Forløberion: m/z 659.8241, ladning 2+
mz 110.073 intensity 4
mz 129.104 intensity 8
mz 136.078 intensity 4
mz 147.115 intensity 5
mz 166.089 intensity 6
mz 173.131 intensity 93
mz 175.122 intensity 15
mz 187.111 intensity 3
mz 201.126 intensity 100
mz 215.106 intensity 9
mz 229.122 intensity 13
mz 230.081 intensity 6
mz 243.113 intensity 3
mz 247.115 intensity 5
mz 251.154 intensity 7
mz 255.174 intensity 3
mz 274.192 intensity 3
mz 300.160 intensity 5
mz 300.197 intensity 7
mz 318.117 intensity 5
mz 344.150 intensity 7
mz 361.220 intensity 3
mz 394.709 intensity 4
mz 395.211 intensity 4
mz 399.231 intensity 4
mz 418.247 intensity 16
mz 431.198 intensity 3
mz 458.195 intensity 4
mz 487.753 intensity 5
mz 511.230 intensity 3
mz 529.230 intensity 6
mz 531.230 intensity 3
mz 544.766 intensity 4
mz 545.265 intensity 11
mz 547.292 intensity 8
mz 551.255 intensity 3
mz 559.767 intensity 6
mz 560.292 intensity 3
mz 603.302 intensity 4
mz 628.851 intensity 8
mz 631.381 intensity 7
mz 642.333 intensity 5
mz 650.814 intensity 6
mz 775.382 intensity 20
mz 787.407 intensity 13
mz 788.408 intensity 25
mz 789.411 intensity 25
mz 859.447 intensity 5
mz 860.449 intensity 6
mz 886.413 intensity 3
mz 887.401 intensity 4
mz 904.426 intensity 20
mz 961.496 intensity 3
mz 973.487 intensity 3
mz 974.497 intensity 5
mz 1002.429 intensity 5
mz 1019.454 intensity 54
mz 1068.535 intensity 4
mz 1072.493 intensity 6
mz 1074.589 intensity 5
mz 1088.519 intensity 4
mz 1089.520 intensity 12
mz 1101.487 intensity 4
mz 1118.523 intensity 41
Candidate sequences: {"SIVDENNEGSVR": "99%"}
Chemical formula: C52H87N17O23; Precursor mass error: +13.3 ppm; Backbone bonds with an ion: 8 of 11; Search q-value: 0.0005; Observed mass: 1317.634 Da; Order taken from the database: S1-I2, G9-S10
Fragment annotation: a(2) (173.131), y(1) (175.122), internal SV (187.111), b(2) (201.126), internal VD (215.106), y(2) (274.192), b(3) (300.197), internal VDE (344.150), y(4) (418.247), internal VDEN (458.195), y(5) (547.292), y(10)-NH3 2+ (551.255), y(10) 2+ (559.767), precursor-H2O 2+ (650.814), y(7) (775.382), y(8)-H2O (886.413), y(8)-NH3 (887.401), y(8) (904.426), y(9)-NH3 (1002.429), y(9) (1019.454), y(10) (1118.523)

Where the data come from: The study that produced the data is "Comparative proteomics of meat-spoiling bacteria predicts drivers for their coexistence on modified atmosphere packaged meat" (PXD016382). Recorded for this sample: material: bacterial cells; medium: meat simulation medium; time: exponential growth phase. The enzyme used for digestion was trypsin. Note that the data were acquired on Q Exactive HF-X with HCD fragmentation.